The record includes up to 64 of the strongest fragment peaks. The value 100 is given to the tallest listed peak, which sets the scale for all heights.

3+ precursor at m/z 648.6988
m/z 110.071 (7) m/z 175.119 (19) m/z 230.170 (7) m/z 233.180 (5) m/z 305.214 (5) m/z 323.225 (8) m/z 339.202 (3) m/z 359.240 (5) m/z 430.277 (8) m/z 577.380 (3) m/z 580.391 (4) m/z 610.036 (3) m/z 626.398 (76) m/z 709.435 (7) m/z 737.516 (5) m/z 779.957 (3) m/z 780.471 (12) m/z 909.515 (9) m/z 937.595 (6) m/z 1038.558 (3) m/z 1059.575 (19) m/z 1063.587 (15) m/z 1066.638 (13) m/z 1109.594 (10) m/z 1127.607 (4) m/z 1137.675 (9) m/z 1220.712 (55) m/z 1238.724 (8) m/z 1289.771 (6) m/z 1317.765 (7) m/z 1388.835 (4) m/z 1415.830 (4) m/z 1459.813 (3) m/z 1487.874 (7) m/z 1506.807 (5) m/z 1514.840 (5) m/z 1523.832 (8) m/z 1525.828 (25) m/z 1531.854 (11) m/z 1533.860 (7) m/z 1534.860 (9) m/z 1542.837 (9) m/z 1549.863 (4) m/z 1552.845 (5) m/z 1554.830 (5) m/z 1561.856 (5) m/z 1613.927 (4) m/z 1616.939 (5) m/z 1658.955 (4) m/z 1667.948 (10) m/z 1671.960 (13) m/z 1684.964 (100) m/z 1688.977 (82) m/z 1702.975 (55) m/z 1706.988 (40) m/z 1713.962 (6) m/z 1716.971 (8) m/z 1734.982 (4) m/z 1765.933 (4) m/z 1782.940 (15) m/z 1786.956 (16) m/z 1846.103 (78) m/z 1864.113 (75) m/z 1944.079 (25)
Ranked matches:
* (+304.21)-K(+304.21)AEEAT(+79.97)PVAALR, probability 99%
Molecular formula: C70[13C]14H145N18[15N]4O27P
Calculated monoisotopic mass: 1943.0738 Da
Mass error: +0.4 ppm
Backbone bonds with an ion: 8 of 11
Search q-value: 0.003
Observed mass: 1943.075 Da
Order not fixed by the main ion series: A2-E3, P7-V8, A10-L11
Annotated peaks: 175.119 is y1; 359.240 is y3; 430.277 is y4; 626.398 is y6; 737.516 is b1; 937.595 is b3; 1066.638 is b4; 1137.675 is b5; 709.435 is y7-H3PO4; 780.471 is y8-H3PO4; 909.515 is y9-H3PO4; 1038.558 is y10-H3PO4; 1109.594 is y11-H3PO4; 1220.712 is b6-H3PO4; 1317.765 is b7-H3PO4; 1487.874 is b9-H3PO4; 779.957 is b10-H3PO4++; 1944.079 is p; 339.202 is internal-PVAA; 305.214 is whole tag

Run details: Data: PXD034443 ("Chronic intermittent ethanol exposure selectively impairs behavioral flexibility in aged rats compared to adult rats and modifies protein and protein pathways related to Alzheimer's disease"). The analysed material came from Rattus norvegicus. Proteolytic enzyme: trypsin. The peptides were measured on Q Exactive HF.